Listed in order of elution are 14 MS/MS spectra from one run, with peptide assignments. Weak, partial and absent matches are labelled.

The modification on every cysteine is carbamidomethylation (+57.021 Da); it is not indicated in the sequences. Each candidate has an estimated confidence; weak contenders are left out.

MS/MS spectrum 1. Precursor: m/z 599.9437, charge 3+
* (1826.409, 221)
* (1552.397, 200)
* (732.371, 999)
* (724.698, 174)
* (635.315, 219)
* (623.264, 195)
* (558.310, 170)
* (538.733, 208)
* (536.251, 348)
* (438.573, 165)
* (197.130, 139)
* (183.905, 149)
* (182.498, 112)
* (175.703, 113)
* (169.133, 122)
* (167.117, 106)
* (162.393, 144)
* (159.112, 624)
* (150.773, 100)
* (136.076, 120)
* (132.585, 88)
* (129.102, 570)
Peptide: SVQEHAGQNDPVETMR
Reliability: 0.60
Next best: none found
Interpreted peaks: y(4) (536.25), y(5) (635.32), y(6) (732.37), a(2) (159.11), internal-PV-28 (169.13), internal-PV (197.13)

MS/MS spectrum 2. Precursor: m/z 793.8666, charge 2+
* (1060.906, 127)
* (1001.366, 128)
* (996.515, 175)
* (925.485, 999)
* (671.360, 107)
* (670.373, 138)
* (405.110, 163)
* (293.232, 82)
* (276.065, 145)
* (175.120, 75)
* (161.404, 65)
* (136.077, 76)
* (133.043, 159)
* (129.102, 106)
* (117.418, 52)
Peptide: SVCDEAPSAPNGVQR
Reliability: 0.90
Next best: none found
Formula: C63H103N21O25S
Interpreted peaks: y(1) (175.12), y(6) (670.37), y(9) (925.49), y(10) (996.52), internal-CD (276.07), internal-CDE (405.11), imm C(cam) (133.04)

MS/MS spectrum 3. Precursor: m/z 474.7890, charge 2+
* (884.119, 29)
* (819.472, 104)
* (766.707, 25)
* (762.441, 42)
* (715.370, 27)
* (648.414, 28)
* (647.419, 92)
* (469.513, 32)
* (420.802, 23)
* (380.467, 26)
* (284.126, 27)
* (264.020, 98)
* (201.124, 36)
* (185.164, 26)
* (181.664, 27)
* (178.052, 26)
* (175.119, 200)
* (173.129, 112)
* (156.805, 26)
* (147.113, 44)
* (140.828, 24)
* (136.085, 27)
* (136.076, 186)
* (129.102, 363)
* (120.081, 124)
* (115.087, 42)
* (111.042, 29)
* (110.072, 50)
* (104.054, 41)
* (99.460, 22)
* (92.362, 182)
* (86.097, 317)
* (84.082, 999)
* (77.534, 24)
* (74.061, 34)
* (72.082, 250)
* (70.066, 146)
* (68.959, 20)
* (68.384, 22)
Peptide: no reliable match

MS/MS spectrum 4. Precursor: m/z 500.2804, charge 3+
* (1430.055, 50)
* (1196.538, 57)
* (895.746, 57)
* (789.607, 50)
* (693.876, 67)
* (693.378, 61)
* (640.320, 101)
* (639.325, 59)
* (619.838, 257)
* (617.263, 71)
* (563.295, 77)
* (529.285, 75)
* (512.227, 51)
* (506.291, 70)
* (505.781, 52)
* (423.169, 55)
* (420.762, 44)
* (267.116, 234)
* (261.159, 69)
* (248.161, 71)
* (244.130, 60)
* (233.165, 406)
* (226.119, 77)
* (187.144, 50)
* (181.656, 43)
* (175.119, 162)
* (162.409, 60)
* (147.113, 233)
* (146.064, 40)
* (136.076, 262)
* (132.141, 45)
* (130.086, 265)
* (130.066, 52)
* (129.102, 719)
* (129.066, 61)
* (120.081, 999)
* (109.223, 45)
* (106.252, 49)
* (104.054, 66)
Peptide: LFLDKIRDYSTK
Reliability: 0.98
Next best: none found
Formula: C69H111N17O20
Interpreted peaks: y(1) (147.11), y(2) (248.16), y(8)^2 (505.78), y(9)^2 (563.30), y(10)^2 (619.84), y(11)^2 (693.38), b(2) (261.16), y(1)-18 (129.10), y(1)-17 (130.09), a(2) (233.17), internal-DK (244.13), imm F (120.08), imm Y (136.08), y(11)^2 M+1 (693.88)

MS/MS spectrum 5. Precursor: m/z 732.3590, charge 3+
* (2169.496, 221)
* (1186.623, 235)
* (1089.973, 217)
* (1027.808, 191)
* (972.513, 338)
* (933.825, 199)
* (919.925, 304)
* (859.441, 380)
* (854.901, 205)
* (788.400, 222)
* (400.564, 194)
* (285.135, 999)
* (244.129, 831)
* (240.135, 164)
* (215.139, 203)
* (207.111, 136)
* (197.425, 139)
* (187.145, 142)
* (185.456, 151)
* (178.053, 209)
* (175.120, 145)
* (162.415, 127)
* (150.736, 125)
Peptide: SGVITADDYSDVIAERNNQK
Reliability: 0.90
Next best: none found
Formula: C91H147N27O36
Interpreted peaks: y(6) (788.40), y(7) (859.44), y(8) (972.51), y(10) (1186.62), y(16)^2 (919.93), b(3) (244.13)

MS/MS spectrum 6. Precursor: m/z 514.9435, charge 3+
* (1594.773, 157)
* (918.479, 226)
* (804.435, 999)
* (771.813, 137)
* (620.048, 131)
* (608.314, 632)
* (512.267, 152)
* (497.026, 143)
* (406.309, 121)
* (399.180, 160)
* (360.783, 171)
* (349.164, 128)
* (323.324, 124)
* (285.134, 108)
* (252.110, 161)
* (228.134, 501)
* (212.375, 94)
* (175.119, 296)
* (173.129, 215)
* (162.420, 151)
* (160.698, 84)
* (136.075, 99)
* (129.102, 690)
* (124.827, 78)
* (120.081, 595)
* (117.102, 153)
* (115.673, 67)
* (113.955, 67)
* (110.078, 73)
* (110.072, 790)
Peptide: VQIFHNPVANTFR
Reliability: 0.90
Next best: none found
Formula: C71H107N21O18
Interpreted peaks: y(1) (175.12), y(5) (608.31), y(7) (804.44), y(8) (918.48), b(2) (228.13), internal-HN (252.11), internal-FH (285.13), internal-HNP (349.16), internal-FHN (399.18), imm H (110.07), imm F (120.08)

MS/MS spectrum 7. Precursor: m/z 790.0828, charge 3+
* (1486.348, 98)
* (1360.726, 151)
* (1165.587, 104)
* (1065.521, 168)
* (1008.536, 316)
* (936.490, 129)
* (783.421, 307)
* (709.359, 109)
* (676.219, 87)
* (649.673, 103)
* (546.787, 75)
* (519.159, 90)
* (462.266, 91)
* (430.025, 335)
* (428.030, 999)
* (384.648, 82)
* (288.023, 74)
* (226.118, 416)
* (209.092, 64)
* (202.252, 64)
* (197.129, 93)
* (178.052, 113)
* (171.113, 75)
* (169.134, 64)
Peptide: KTVEPVEPQPVVEVQNVDFSK
Reliability: 0.90
Next best: none found
Formula: C106H170N26O35
Interpreted peaks: y(6) (709.36), y(8) (936.49), y(9) (1065.52), y(12) (1360.73), b(7) (783.42), b(9) (1008.54)

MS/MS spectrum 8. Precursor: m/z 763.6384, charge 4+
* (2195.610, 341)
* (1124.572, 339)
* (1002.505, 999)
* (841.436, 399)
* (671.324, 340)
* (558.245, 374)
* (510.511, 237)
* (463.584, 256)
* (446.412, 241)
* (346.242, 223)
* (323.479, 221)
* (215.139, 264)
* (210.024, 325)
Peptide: AKDIDASLAELGQNVKCNPSVGLICHNK
Reliability: 0.60
Next best: none found
Interpreted peaks: y(4) (558.25), y(5) (671.32), y(7) (841.44), y(10) (1124.57)

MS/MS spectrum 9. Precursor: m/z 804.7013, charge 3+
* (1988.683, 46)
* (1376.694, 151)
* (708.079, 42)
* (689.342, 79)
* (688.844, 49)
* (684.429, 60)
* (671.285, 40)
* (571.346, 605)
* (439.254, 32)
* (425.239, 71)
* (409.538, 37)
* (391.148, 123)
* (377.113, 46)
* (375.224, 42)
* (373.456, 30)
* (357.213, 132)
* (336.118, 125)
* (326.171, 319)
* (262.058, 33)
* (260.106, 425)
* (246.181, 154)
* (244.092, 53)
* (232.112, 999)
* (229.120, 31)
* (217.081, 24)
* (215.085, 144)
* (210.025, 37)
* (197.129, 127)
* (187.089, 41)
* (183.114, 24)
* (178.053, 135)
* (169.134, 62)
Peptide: CVMYTCDKTYDQYIPVEVK
Reliability: 0.90
Next best: none found
Formula: C106H162N24O34S3
Interpreted peaks: y(2) (246.18), y(3) (375.22), y(5) (571.35), y(6) (684.43), b(2) (260.11), b(3) (391.15), y(3)-18 (357.21), a(2) (232.11), internal-PV-28 (169.13), internal-PV (197.13), internal-VE (229.12), internal-DQ (244.09), internal-PVE (326.17), internal-TCD (377.11), internal-PVEV (425.24), internal-IPVE (439.25)

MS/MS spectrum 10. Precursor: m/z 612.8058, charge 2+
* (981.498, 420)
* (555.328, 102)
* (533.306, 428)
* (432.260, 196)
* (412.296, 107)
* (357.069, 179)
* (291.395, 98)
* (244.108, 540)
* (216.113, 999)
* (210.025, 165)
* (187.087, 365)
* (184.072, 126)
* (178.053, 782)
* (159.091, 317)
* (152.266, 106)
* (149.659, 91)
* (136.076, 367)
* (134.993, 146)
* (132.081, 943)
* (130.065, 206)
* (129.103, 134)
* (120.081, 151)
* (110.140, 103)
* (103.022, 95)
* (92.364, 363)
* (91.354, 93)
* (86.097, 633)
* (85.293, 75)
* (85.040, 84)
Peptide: GWGDYITWVK
Reliability: 0.70
Next best: none found
Interpreted peaks: y(3) (432.26), y(4) (533.31), y(8) (981.50), b(2) (244.11), y(1)-18 (129.10), a(2) (216.11), imm L/I (86.10), imm Y (136.08), imm W (159.09)

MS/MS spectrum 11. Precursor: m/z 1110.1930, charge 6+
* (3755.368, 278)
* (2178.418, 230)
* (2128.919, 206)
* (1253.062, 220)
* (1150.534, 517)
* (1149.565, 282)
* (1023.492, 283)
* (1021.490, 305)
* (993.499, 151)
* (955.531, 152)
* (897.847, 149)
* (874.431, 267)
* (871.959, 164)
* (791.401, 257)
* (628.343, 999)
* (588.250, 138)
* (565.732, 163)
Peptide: unknown

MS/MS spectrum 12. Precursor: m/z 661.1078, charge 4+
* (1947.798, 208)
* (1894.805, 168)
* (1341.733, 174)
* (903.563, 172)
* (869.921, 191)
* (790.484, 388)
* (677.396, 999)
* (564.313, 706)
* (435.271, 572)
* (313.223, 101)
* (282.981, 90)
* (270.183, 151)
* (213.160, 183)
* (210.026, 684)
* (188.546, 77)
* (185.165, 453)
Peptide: IVGAWDSEKHISQGTEILIEFIR
Reliability: 0.90
Next best: none found
Formula: C120H189N31O36
Interpreted peaks: y(3) (435.27), y(4) (564.31), y(5) (677.40), y(6) (790.48), y(7) (903.56), b(2) (213.16), b(3) (270.18), b(16)^2 (869.92), a(2) (185.17)

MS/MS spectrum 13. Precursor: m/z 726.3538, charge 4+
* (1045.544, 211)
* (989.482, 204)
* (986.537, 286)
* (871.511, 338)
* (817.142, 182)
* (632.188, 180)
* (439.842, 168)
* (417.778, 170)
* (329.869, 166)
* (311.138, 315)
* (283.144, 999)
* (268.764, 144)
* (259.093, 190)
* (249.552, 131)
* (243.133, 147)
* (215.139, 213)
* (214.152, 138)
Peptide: YFIEEMIMDQCKAEKDWNAVLLR
Reliability: 0.60
Next best: none found
Interpreted peaks: y(7) (871.51), y(8) (986.54), y(17)^2 (1045.54), b(2) (311.14), a(2) (283.14), internal-IE-28 (215.14), internal-IE (243.13), internal-EE (259.09)

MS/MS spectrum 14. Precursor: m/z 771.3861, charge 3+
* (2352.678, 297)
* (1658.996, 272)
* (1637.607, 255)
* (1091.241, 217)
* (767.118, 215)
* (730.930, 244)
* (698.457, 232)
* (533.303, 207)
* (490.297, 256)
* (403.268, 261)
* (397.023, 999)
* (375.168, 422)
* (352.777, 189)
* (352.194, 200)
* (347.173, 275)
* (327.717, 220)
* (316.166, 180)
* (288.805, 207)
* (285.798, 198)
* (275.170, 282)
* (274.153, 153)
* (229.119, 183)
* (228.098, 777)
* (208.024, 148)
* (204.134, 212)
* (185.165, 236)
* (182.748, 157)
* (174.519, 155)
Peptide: (ac)-ANFVEATSSQQFEDLLSKAGK
Reliability: 0.90
Next best: none found
Formula: C101H158N26O36
Interpreted peaks: y(2) (204.13), y(3) (275.17), y(4) (403.27), y(5) (490.30), b(2) (228.10), b(3) (375.17), y(7)-18 (698.46), a(3) (347.17)

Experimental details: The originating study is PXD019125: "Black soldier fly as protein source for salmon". Sample from Salmo salar. Conditions of this sample: material: skin mucus; time: 7 weeks of feeding. Digestion: trypsin. MS instrument: Q Exactive | fragmentation: HCD.